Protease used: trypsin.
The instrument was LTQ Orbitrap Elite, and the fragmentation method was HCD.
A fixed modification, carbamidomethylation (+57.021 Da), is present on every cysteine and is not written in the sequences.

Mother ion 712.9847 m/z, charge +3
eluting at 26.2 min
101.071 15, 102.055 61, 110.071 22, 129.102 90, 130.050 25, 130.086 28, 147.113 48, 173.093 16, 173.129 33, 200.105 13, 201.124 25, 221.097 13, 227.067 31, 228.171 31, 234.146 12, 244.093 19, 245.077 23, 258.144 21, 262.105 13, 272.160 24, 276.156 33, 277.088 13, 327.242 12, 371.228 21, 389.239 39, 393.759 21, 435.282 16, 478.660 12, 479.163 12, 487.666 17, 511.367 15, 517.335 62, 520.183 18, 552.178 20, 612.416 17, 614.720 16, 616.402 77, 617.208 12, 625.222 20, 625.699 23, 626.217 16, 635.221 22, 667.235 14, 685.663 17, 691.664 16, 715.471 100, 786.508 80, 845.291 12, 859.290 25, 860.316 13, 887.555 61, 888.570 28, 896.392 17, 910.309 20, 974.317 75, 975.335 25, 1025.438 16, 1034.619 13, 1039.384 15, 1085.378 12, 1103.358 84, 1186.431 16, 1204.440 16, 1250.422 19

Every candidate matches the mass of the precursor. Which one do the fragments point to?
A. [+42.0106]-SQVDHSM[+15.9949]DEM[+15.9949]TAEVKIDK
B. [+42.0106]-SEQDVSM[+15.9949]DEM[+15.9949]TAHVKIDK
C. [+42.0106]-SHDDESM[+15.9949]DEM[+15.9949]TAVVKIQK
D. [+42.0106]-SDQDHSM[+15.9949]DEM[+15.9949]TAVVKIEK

D fits best. Matched fragment ions of the b and y series: 2 for A, 2 for B, 3 for C and 18 for D.

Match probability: 0.99
Peak annotations:
101.071: immonium Q
102.055: a1
110.071: immonium H
129.102: y1-H2O
130.050: b1
130.086: y1-NH3
147.113: y1
173.093: TA internal
227.067: b2-H2O
228.171: VK internal
244.093: DQ internal
245.077: b2
258.144: y2-H2O
272.160: TAV internal
276.156: y2
371.228: y3-H2O
389.239: y3
393.759: y7^2
478.660: b8-H2O^2
479.163: b8-H2O^2 iso1
487.666: b8^2
517.335: y4
552.178: b9^2
616.402: y5
625.222: b5
625.699: b10^2
715.471: y6
786.508: y7
859.290: b7
887.555: y8
974.317: b8
1103.358: b9